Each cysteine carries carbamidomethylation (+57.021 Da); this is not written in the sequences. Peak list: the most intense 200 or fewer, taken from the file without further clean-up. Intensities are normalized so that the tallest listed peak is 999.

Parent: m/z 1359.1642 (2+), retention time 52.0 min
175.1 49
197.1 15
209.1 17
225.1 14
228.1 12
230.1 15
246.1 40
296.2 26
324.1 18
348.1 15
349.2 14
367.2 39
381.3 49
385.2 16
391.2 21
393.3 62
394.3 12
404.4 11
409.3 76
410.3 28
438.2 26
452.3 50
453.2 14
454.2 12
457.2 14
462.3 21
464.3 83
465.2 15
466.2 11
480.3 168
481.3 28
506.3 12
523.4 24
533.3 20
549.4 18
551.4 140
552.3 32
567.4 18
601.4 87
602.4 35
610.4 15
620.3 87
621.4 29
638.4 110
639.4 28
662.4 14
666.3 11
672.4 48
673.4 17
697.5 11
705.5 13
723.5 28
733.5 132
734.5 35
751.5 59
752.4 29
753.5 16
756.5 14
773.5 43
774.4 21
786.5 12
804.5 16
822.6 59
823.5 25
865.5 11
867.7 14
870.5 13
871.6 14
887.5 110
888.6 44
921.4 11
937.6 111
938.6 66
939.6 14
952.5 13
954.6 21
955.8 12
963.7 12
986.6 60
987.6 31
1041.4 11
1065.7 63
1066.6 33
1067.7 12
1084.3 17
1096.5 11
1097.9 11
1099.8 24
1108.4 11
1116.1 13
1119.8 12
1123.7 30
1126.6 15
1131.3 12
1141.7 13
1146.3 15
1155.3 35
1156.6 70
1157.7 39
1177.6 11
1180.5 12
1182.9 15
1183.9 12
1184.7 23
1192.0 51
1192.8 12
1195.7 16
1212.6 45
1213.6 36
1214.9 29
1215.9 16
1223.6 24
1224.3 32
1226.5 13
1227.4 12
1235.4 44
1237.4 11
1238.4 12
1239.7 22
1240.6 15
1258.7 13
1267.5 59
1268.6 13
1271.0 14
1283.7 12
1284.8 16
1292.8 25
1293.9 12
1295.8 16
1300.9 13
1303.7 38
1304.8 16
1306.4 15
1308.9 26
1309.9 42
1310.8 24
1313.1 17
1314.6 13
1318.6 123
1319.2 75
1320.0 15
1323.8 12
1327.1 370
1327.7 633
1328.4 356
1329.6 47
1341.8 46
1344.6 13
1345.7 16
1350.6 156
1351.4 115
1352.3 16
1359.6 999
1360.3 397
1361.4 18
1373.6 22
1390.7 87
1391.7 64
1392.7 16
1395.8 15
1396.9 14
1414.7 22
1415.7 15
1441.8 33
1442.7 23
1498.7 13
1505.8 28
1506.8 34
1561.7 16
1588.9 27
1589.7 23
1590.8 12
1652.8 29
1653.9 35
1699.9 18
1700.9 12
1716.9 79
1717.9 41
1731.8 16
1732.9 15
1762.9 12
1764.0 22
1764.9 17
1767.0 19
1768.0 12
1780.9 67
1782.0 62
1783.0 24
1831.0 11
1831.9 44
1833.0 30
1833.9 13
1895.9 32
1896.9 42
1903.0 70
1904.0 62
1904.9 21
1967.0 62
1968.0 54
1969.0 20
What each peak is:
| m/z | ion |
|---|---|
| 175.1 | y(1) |
| 246.1 | y(2) |
| 393.3 | y(3) |
| 464.3 | y(4) |
| 601.4 | y(5) |
| 672.4 | y(6) |
| 773.5 | y(7) |
| 887.5 | y(8) |
| 986.6 | y(9) |
| 1156.6 | y(11) |
| 1390.7 | y(13) |
| 1505.8 | y(14) |
| 1652.8 | y(15) |
| 1780.9 | y(16) |
| 1895.9 | y(17) |
| 1967.0 | y(18) |
| 1267.5 | y(24)++ |
| 409.3 | b(4) |
| 480.3 | b(5) |
| 551.4 | b(6) |
| 638.4 | b(7) |
| 751.5 | b(8) |
| 822.6 | b(9) |
| 937.6 | b(10) |
| 1065.7 | b(11) |
| 1212.6 | b(12) |
| 1327.7 | b(13) |
| 1561.7 | b(15) |
| 1731.8 | b(17) |
| 1831.0 | b(18) |
| 756.5 | y(7)-NH3 |
| 1762.9 | y(16)-H2O |
| 391.2 | b(4)-H2O |
| 462.3 | b(5)-H2O |
| 533.3 | b(6)-H2O |
| 620.3 | b(7)-H2O |
| 733.5 | b(8)-H2O |
| 804.5 | b(9)-H2O |
| 1195.7 | b(12)-NH3 |
| 381.3 | a(4) |
| 452.3 | a(5) |
| 523.4 | a(6) |
| 610.4 | a(7) |
| 723.5 | a(8) |
| 1184.7 | a(12) |
| 394.3 | y(3) isotope |
| 410.3 | b(4) isotope |
| 465.2 | y(4) isotope |
| 481.3 | b(5) isotope |
| 552.3 | b(6) isotope |
| 602.4 | y(5) isotope |
| 639.4 | b(7) isotope |
| 673.4 | y(6) isotope |
| 734.5 | b(8)-H2O isotope |
| 752.4 | b(8) isotope |
| 774.4 | y(7) isotope |
| 823.5 | b(9) isotope |
| 888.6 | y(8) isotope |
| 938.6 | b(10) isotope |
| 987.6 | y(9) isotope |
| 1066.6 | b(11) isotope |
| 1157.7 | y(11) isotope |
| 1213.6 | b(12) isotope |
| 1391.7 | y(13) isotope |
| 1653.9 | y(15) isotope |
| 1732.9 | b(17) isotope |
| 1782.0 | y(16) isotope |
| 1896.9 | y(17) isotope |
| 1968.0 | y(18) isotope |
Likeliest peptide: LASHAASIADQFDAM[+31.9898]GLVNTAHAFAR 0.90
Mods: dioxidation on M15; Precursor error: +4.1 ppm; Matched intensity: 43%; Bond coverage: 21 of 25; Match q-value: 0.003; Protein match: RNA-editing substrate-binding complex 6 protein domain-containing protein (Tb05.26K5.120, Q57ZX7); Protein's organism: Trypanosoma brucei; Measured neutral mass: 2716.314 Da

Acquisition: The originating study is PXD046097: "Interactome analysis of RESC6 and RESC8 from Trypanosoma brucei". The sample derives from Trypanosoma brucei. The study asks how the organizer protein RESC14 shapes protein interactions within the RNA editing substrate binding complex in Trypanosoma brucei mitochondria. RESC6 and RESC8 were TurboID-tagged in a RESC14 RNAi background, biotinylated mitochondrial proteins were pulled down with streptavidin, and the parental 29-13 cells served as the negative control. Conditions of this sample: strain: procyclic form 29-13; material: mitochondrial extract; extract: streptavidin pulldown of biotinylated proteins; genotype: RESC6-TurboID, RESC14 RNAi. The peptides come from proteins digested with trypsin. Instrument: Orbitrap Fusion Lumos (fragmentation by HCD). MS2 resolution: low (0.5 m/z tolerance).